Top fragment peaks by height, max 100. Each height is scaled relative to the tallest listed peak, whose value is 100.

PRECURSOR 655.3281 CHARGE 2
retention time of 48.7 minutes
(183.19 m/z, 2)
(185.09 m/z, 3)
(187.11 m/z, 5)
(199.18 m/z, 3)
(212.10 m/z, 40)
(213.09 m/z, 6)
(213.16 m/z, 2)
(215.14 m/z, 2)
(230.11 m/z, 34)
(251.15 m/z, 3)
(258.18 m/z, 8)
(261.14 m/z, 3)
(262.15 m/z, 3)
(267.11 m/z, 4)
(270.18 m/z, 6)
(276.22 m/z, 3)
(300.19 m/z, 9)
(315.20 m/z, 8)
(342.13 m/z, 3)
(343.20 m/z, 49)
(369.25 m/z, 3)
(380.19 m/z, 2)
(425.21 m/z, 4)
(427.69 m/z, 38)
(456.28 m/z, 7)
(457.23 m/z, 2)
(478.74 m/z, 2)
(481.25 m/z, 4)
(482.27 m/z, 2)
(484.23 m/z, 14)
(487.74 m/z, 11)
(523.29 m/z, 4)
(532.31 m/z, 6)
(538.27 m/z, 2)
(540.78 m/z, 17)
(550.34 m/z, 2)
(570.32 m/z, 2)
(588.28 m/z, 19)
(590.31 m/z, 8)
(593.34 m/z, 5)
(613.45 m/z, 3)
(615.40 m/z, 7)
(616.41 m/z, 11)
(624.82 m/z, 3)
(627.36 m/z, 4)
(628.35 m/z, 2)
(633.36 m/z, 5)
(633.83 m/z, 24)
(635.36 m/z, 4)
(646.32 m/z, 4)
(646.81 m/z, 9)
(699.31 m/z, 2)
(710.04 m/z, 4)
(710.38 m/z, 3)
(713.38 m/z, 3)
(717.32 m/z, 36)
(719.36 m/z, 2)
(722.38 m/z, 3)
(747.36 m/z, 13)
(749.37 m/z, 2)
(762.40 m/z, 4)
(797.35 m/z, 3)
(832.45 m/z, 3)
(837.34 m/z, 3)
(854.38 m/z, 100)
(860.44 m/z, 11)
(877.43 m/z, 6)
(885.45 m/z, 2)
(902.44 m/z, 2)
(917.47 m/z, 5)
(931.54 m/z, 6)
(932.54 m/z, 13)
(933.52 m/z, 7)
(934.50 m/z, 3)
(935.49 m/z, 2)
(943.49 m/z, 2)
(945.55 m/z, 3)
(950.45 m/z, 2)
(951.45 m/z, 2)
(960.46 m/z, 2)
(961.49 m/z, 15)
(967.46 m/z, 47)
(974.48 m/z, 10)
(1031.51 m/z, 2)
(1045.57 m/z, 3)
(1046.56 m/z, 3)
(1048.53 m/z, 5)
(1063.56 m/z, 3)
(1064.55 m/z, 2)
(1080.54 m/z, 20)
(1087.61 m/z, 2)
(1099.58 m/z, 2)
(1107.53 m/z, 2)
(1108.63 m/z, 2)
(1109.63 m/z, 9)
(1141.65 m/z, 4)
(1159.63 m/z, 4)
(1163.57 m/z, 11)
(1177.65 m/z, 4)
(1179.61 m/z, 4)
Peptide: [Carbamyl]-SVLIHEYYSR [firm]
Error: -3.5 ppm; Intensity explained: 59%; Cleavages seen: 8 of 9; Protein: Eukaryotic translation initiation factor 3 subunit F (EIF3F, O00303); Organism: Homo sapiens; Neutral mass: 1308.642 Da; Residues whose order the peaks leave open: S9-R10
Assigned peaks:
* 854.38 = y6
* 343.20 = b3
* 967.46 = y7
* 212.10 = b2-18
* 427.69 = y6^2+
* 717.32 = y5
* 230.11 = b2
* 1080.54 = y8
* 588.28 = y4
* 540.78 = y8^2+
* 484.23 = y7^2+
* 646.81 = precursor-17^2+
* 315.20 = a3
* 590.31 = y9^2+
* 456.28 = b4
* 593.34 = b5
* 425.21 = y3
* 646.32 = precursor-18^2+
* 1179.61 = y9
* 267.11 = internal HE
* 262.15 = y2
* 722.38 = b6
* 837.34 = y6-17
* 251.15 = internal IH
* 699.31 = y5-18
* 885.45 = b7
* 213.16 = internal VL
* 380.19 = internal IHE

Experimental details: The sample under study is from Homo sapiens. Recorded for this sample: strain: BT-474; material: cultured breast cancer cells; extract: full proteome, hydrophilic strong anion exchange fractionation; fraction: 15. The peptide ions were fragmented by HCD.